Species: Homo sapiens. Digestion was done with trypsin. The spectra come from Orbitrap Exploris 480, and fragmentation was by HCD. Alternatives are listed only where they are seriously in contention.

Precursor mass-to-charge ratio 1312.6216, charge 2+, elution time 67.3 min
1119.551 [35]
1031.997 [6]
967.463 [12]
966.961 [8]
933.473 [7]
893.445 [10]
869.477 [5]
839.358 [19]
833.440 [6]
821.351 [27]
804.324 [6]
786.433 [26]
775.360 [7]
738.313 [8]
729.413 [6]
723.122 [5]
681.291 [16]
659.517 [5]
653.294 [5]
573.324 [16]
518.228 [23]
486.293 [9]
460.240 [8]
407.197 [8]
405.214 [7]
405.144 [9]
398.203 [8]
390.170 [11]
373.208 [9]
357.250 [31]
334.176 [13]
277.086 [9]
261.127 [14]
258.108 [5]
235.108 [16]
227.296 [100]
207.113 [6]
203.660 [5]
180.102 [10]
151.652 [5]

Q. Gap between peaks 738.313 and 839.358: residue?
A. The two peaks differ by 101.045; this matches threonine (T), residue mass 101.048.

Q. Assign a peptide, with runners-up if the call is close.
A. LM[Oxidation]EQYGTPNNIDIWM[Oxidation]GGVSEPLK
Confidence in the match: 99%

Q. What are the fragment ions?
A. 1119.551 [y10]; 357.250 [y3]; 821.351 [b7-18]; 786.433 [y8]; 518.228 [b4]; 839.358 [b7]; 573.324 [y5]; 681.291 [b5]; 261.127 [b2]; 390.170 [b3]; 893.445 [y16^2+]; 486.293 [y4]; 405.144 [internal M[Oxidation]EQ]; 277.086 [internal M[Oxidation]E]; 738.313 [b6]; 775.360 [b7-64]; 933.473 [y9]; 729.413 [y7]; 258.108 [internal EQ]; 869.477 [y9-64]; 653.294 [a5]

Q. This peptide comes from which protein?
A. Myeloperoxidase (MPO, P05164), residues 630 to 652.

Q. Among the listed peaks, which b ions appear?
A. b2, b3, b4, b5, b6 and b7.

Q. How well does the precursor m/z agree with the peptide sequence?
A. m/z (calc) = 1312.6222; error = -0.4 ppm.